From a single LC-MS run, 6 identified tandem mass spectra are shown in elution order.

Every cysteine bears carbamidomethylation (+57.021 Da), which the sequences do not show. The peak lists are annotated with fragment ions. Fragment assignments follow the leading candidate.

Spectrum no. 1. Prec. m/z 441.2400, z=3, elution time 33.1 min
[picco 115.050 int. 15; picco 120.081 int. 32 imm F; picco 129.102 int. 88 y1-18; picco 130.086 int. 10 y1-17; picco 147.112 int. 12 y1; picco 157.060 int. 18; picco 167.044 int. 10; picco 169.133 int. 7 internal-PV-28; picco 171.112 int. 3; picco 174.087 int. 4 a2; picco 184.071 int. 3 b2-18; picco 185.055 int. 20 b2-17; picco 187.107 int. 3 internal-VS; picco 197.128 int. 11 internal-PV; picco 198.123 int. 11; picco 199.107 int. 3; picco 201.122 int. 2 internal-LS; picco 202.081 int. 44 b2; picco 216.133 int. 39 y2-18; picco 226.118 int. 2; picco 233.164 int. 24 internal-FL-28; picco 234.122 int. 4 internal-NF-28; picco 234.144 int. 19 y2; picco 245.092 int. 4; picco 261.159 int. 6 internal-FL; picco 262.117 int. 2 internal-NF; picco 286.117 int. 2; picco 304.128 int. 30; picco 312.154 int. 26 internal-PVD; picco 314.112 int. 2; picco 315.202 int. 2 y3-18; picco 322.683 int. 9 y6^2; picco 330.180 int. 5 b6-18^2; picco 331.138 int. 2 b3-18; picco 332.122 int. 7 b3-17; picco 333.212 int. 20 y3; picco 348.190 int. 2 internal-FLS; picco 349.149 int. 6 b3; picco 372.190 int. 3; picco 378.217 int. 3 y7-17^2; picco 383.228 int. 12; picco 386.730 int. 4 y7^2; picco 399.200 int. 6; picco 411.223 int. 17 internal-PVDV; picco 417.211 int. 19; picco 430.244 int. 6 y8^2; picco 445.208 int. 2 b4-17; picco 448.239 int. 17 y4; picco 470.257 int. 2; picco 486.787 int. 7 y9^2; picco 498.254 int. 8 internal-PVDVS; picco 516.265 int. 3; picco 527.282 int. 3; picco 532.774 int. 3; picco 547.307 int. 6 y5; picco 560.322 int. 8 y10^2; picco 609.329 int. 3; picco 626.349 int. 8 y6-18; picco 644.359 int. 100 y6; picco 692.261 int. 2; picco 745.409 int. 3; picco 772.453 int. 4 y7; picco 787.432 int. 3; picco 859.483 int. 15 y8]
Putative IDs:
- SNFLSKPVDVSK with an M+1 precursor - 90%

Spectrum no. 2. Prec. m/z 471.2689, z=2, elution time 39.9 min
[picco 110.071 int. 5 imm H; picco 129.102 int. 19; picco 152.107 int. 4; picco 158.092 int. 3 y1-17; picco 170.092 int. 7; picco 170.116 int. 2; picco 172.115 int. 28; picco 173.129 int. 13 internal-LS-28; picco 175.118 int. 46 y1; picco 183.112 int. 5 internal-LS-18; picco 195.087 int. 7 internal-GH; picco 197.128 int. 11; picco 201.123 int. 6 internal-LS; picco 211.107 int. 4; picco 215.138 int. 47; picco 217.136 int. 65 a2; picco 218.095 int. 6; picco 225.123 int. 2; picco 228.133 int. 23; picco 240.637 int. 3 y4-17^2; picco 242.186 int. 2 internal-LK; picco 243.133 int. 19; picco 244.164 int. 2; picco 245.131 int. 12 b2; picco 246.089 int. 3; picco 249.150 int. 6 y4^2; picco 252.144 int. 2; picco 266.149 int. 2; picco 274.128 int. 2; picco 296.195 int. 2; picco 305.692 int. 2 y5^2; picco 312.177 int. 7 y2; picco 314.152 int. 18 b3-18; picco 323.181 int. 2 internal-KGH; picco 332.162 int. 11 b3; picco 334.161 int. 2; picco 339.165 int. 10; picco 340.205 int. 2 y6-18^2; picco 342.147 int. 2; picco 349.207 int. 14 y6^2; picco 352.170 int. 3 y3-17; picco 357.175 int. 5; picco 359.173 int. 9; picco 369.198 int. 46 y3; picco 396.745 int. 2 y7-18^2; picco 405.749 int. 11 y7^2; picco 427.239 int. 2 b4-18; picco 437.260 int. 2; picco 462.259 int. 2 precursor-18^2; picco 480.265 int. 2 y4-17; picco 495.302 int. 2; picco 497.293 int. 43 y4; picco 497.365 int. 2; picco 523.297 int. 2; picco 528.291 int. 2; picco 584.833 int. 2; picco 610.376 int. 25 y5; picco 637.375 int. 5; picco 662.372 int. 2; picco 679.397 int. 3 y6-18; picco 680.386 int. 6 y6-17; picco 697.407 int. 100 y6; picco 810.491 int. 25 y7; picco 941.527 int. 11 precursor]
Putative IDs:
- MLSLKGHR - 99%

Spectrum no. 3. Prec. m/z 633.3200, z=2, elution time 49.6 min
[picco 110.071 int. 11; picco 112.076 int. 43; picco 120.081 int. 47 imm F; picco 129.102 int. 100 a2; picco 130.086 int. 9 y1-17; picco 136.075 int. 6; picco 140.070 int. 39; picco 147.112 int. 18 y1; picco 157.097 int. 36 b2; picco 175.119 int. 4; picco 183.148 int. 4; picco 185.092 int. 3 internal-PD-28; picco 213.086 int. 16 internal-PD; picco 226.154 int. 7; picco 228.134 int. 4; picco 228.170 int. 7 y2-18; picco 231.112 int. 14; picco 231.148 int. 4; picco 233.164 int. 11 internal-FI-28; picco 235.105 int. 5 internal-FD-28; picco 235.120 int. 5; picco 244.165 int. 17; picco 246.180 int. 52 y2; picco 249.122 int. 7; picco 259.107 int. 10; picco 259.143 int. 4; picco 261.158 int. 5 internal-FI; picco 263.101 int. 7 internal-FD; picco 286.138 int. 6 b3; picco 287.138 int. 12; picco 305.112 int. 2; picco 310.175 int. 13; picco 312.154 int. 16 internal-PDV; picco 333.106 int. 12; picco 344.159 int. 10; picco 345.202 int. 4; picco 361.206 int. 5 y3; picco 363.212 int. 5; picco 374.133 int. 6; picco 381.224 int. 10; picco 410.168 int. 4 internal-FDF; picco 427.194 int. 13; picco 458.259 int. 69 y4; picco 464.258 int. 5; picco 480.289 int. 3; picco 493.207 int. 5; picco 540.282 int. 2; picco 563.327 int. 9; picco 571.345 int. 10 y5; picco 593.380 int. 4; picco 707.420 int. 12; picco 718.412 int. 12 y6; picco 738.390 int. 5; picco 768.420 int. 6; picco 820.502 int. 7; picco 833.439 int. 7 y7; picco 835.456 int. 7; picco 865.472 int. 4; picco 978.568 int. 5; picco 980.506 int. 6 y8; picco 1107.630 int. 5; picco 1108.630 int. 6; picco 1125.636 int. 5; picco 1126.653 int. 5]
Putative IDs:
- GVEFDFIPDVK - 99%

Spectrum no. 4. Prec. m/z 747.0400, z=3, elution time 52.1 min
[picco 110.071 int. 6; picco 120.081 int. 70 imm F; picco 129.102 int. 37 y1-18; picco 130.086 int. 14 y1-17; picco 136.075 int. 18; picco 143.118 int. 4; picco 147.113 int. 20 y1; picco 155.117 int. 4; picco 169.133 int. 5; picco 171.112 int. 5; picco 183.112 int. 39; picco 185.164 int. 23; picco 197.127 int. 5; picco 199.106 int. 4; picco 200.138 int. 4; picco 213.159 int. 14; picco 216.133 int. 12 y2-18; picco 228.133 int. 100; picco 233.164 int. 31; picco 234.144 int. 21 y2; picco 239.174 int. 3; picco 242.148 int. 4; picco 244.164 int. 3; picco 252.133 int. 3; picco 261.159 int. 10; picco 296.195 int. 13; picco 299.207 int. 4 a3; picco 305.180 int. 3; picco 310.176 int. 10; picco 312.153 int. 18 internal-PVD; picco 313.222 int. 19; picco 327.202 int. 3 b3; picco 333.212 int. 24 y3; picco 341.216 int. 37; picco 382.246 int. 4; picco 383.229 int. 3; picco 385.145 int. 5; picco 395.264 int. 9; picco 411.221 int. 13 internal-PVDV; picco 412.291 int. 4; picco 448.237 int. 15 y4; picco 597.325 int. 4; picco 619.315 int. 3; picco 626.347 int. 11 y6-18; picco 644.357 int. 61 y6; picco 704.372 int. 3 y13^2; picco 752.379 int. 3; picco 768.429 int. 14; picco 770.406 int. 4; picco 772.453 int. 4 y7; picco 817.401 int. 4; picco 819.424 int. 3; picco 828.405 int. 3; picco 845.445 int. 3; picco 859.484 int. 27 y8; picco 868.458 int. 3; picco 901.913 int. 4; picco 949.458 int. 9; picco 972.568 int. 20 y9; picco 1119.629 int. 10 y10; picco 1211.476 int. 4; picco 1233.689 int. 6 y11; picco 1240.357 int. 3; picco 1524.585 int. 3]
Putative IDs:
- [Carbamyl]-AVLVCDMSSNFLSKPVDVSK - 95%

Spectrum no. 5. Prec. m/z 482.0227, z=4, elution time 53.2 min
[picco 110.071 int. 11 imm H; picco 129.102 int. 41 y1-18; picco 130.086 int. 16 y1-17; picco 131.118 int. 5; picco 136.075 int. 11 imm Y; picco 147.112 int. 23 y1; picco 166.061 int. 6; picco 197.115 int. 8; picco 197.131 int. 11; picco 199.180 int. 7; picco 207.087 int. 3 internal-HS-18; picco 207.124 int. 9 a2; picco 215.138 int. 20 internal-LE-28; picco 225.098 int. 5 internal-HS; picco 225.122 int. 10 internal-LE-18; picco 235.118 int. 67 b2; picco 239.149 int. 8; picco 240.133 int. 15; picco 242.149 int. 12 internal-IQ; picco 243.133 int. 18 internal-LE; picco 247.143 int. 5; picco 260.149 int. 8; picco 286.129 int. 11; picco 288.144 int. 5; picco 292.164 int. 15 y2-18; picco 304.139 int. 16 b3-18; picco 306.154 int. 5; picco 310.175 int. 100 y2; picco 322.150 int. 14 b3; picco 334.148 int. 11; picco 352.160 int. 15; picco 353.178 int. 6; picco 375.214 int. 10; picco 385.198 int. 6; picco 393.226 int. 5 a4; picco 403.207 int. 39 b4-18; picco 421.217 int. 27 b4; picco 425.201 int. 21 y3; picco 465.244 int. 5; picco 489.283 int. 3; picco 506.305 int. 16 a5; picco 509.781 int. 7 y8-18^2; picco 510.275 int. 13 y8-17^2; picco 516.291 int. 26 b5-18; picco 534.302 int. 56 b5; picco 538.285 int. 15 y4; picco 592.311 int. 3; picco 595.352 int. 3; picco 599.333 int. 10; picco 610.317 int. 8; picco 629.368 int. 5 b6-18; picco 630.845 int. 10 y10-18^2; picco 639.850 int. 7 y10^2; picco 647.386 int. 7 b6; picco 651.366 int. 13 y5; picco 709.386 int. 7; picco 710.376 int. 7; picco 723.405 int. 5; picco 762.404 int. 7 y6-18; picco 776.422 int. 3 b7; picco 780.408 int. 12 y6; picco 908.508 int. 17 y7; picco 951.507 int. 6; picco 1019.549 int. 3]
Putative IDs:
- PHSVLLEIQKELLDYK - 99%

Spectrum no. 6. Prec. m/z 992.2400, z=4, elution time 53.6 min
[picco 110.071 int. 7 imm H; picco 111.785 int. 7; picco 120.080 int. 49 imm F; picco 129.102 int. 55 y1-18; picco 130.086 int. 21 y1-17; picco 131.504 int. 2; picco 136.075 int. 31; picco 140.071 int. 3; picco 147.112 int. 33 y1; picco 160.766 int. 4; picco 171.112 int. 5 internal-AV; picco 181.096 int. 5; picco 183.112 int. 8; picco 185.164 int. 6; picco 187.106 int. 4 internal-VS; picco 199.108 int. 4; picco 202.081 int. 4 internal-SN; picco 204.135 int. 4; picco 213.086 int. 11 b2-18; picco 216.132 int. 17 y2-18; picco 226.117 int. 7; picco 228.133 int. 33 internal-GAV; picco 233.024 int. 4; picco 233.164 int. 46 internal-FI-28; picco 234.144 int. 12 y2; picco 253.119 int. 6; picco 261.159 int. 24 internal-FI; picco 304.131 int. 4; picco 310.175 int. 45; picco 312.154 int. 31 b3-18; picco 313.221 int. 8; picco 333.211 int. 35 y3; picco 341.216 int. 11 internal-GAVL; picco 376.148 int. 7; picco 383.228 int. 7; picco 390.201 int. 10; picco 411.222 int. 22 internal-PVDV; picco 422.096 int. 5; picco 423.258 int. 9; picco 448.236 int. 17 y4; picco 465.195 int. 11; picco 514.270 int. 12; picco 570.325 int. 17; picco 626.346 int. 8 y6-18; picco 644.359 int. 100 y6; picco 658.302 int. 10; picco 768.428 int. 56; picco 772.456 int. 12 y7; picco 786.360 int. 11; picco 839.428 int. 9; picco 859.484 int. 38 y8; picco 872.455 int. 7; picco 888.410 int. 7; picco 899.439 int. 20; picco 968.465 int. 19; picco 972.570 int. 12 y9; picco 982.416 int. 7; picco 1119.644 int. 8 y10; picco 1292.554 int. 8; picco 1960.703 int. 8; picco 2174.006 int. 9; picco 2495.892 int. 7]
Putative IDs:
- ETVHGVEFDFIPDVKGAVLVCDMSSNFLSKPVDVSK - 90%

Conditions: Species of origin: Homo sapiens. Fragmentation was done with HCD.